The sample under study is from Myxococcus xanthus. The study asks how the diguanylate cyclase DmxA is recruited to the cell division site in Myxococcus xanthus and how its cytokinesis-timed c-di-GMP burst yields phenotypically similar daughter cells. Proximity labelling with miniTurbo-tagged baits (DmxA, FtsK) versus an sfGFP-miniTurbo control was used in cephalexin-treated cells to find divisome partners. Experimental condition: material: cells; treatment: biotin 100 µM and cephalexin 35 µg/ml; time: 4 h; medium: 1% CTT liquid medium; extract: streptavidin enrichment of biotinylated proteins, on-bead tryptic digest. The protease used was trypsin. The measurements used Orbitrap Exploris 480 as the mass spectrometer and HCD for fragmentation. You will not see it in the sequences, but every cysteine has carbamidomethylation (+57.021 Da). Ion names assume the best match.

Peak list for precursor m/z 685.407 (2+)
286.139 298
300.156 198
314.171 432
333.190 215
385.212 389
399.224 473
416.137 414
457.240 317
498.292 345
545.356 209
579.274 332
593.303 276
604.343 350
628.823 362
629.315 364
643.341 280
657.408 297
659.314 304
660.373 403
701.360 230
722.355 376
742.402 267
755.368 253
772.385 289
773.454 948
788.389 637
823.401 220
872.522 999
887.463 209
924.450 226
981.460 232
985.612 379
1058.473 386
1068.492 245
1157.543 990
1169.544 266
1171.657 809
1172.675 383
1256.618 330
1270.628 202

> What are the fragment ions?
660.37 = y6 | 773.45 = y7 | 872.52 = y8 | 985.61 = y9 | 1171.66 = y11 | 314.17 = b3 | 385.21 = b4 | 498.29 = b5 | 643.34 = y6-NH3 | 286.14 = internal VDA | 300.16 = internal DAL | 399.22 = internal VDAL

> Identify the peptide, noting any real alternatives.
VVDALVIDTVAVR 0.99